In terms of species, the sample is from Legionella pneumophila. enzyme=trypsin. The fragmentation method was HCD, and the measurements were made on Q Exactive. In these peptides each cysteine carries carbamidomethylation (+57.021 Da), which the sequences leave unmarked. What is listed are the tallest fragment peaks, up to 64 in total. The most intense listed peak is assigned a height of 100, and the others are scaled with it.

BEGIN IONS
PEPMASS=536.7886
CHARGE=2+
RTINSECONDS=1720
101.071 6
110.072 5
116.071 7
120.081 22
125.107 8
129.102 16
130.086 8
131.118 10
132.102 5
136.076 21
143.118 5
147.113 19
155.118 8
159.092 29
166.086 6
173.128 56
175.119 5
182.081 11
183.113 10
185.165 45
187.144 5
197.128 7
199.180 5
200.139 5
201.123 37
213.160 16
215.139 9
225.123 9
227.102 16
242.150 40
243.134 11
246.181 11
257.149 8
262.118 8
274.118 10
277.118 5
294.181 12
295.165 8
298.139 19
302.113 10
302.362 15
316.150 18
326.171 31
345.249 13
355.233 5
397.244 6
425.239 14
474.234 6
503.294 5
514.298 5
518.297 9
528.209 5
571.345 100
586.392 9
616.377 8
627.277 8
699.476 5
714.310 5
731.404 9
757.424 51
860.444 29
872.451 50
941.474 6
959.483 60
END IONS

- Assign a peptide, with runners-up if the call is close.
  LSDWPEVVK - confident, 99%

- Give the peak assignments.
  129.102: y1-H2O
130.086: y1-NH3
147.113: y1
159.092: immonium W
173.128: a2
183.113: b2-H2O
201.123: b2
227.102: int PE
246.181: y2
274.118: int DW-CO
298.139: b3-H2O
302.113: int DW
316.150: b3
326.171: int PEV
345.249: y3
425.239: int PEVV
528.209: int DWPE
571.345: y5
757.424: y6
872.451: y7
941.474: y8-H2O
959.483: y8

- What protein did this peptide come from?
  Lipoprotein-releasing ABC transporter permease subunit (JBK99_06500, A0A4T1ZKM6), residues 111 to 119 (other genes whose proteins hold it: 4).